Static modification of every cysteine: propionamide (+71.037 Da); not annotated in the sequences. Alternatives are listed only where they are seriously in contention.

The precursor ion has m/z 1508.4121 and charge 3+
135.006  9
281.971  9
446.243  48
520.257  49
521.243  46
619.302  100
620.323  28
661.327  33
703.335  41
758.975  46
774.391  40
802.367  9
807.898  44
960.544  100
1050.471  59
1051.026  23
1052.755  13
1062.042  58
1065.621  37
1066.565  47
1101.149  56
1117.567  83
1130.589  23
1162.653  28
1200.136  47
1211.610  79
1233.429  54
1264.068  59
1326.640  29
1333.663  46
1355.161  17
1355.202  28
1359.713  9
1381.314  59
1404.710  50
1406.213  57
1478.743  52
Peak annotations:
619.302  b5
661.327  y5
802.367  b7-H2O
1050.471  b9
1117.567  y21++
1130.589  y10
1326.640  b11
1404.710  y26++
ID: DLYQVSNTELYEIFTCLGELGAIAQVHAENGDIIAQEQTR [uncertain, 60%]; another sequence or form [uncertain, 40%]

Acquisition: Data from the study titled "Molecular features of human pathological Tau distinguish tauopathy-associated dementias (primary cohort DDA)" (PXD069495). The sample was obtained from Homo sapiens. Conditions of this sample: material: cerebral cortex; clinical group: Alzheimer disease; extract: sarkosyl-insoluble fraction. Digestion protease: trypsin. For these measurements the instrument was timsTOF Pro.